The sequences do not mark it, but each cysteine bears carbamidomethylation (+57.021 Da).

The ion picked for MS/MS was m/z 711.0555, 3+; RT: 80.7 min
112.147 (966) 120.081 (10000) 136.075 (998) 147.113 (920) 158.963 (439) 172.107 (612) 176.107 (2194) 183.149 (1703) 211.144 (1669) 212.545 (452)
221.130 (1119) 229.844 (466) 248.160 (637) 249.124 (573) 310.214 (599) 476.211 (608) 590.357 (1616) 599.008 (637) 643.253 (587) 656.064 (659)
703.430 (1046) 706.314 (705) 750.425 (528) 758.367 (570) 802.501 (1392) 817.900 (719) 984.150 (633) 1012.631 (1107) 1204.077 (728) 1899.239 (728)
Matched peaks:
| m/z | ion |
|---|---|
| 120.081 | imm(F) |
| 183.149 | internal PL-CO |
| 211.144 | internal PL |
| 590.357 | y(6) |
| 802.501 | y(8) |
| 221.130 | a(2) |
| 1012.631 | y(10) |
| 703.430 | y(7) |
| 136.075 | imm(Y) |
| 147.113 | y(1) |
| 706.314 | b(7)-H2O |
| 248.160 | y(2) |
| 476.211 | internal PGYSA |
| 310.214 | internal PLV |
| 249.124 | b(2) |
Best candidate: FTPGYSAFTFPLVISALATK (90%)
Modifications: none
Elemental formula: C104H155N21O27
Calculated mass: 2130.1401 Da
Precursor error: +2.1 ppm
Explained intensity: 69%
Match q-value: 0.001
Protein match: C4-dicarboxylate transporter/malic acid transport protein (TPE_0927, S5ZZ19)
Position in protein: 239-258
Neutral mass: 2130.145 Da

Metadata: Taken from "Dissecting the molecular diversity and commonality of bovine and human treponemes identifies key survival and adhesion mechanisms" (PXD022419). The sample: organism: Treponema pedis; material: cell pellet. The peptides result from digestion with trypsin. Note that the instrument was Q Exactive.